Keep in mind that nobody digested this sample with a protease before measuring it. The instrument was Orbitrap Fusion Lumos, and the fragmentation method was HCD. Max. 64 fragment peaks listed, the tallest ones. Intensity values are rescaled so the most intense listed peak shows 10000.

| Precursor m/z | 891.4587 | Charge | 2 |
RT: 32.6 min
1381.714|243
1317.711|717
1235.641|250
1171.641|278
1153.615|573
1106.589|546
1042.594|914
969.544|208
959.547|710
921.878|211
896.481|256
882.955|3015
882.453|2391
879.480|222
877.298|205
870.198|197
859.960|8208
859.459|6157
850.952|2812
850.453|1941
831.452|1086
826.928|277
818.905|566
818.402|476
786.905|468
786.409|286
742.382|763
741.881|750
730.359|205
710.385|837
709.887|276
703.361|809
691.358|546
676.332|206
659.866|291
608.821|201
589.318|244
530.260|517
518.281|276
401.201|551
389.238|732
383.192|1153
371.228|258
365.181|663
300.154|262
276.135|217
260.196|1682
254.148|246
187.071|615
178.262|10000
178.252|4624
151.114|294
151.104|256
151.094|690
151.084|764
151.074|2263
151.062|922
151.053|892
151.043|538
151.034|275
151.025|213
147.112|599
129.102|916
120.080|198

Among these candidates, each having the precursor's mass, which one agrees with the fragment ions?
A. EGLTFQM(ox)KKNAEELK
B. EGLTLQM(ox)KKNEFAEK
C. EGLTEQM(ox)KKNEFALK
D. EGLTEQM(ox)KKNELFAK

Final answer: A, EGLTFQM(ox)KKNAEELK. The b and y ions that match come to 18 for A, 9 for B, 10 for C and 9 for D.

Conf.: firm
Identified fragments:
F immonium 120.080
y1-H2O 129.102
y1 147.112
b2 187.071
y2 260.196
b3 300.154
y3-H2O 371.228
b4-H2O 383.192
y3 389.238
b4 401.201
y4 518.281
b5-H2O 530.260
y5 589.318
y10-H2O²⁺ 608.821
b6 676.332
y11²⁺ 691.358
y6 703.361
y12-CH4SO²⁺ 709.887
y12²⁺ 741.881
y12²⁺ iso1 742.382
b14²⁺ 818.402
b14²⁺ iso1 818.905
y14²⁺ 826.928
y7 831.452
precursor-CH4SO²⁺ 859.459
precursor-CH4SO²⁺ iso1 859.960
precursor-H2O²⁺ 882.453
precursor-H2O²⁺ iso1 882.955
y8 959.547
y9 1106.589
y11-CH4SO 1317.711
y11 1381.714